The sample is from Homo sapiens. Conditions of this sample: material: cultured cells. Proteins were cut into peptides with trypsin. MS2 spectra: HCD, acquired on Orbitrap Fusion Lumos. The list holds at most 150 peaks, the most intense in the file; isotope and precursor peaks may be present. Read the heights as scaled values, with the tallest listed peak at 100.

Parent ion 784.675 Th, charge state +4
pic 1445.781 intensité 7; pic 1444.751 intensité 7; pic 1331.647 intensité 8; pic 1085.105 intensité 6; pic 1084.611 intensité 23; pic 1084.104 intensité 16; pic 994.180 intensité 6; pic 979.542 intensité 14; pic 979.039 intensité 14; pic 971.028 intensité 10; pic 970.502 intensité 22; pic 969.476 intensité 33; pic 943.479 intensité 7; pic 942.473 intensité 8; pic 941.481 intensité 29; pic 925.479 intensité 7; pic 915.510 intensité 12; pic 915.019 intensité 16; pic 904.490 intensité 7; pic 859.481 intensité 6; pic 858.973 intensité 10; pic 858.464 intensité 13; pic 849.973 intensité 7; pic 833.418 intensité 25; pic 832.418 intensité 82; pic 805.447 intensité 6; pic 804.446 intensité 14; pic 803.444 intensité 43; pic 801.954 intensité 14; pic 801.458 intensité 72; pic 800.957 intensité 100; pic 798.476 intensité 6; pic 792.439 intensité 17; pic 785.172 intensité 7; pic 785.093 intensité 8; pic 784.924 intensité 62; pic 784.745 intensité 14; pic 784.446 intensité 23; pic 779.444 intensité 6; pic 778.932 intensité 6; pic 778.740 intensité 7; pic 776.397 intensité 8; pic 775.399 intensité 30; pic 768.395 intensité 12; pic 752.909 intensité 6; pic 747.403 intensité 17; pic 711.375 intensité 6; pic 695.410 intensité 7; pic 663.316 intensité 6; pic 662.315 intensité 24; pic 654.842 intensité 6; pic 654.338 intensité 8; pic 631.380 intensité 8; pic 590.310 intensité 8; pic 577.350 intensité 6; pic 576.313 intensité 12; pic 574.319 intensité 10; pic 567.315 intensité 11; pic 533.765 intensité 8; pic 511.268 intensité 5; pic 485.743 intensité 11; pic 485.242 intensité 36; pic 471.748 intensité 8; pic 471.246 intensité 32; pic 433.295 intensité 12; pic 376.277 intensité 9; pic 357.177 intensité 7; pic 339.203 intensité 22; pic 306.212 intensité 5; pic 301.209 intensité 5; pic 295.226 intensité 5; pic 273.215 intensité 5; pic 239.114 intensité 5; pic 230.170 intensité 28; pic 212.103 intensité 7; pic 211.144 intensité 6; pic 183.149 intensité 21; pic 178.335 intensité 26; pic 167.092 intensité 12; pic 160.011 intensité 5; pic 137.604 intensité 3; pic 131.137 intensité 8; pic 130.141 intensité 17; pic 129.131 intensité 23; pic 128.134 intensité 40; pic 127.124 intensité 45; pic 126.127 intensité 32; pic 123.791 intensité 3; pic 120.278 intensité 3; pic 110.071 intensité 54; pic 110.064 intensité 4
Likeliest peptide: [TMT6plex]-AGC[Carbamidomethyl]SGLGHPIQLDPNQK[TMT6plex]TPENSK[TMT6plex], confident
Molecular formula: C126[13C]12H226N35[15N]3O42S | Calculated monoisotopic mass: 3134.6751 Da | Intensity explained: 73% | Bonds covered: 16 of 22 | Species: Homo sapiens | Observed mass: 3134.671 Da
Fragment assignments:
m/z 800.957: y_10²⁺
m/z 832.418: b_7
m/z 801.458: y_10²⁺ M+1
m/z 110.071: immonium H
m/z 127.124: reporter
m/z 803.444: y_5
m/z 128.134: reporter
m/z 485.242: b_8²⁺
m/z 969.476: b_8
m/z 126.127: reporter
m/z 775.399: b_6
m/z 941.481: a_8
m/z 230.170: intact tag
m/z 833.418: b_7 M+1
m/z 662.315: b_5
m/z 1084.611: y_15²⁺ M+1
m/z 129.131: reporter
m/z 339.203: int PIQ
m/z 183.149: int PI-CO
m/z 130.141: reporter
m/z 792.439: y_10-NH3²⁺
m/z 747.403: a_6
m/z 915.019: y_12²⁺
m/z 1084.104: y_15²⁺
m/z 979.542: y_13²⁺ M+1
m/z 801.954: y_10²⁺ M+2
m/z 979.039: y_13²⁺
m/z 804.446: y_5 M+1
m/z 858.464: y_11²⁺
m/z 768.395: b_13²⁺
m/z 567.315: int PIQLD
m/z 485.743: b_8²⁺ M+1
m/z 858.973: y_11²⁺ M+1
m/z 376.277: y_1
m/z 631.380: y_7²⁺
m/z 131.137: reporter
m/z 590.310: b_10²⁺
m/z 533.765: b_9²⁺
m/z 654.338: b_11²⁺
m/z 776.397: b_6 M+1
m/z 904.490: y_6
m/z 695.410: y_8²⁺
m/z 212.103: int PN
m/z 357.177: int QLD
m/z 663.316: b_5 M+1
m/z 211.144: int PI
m/z 654.842: b_11²⁺ M+1
m/z 859.481: y_11²⁺ M+2
m/z 805.447: y_5 M+2
m/z 577.350: y_3
m/z 1085.105: y_15²⁺ M+2
m/z 301.209: b_1
m/z 273.215: a_1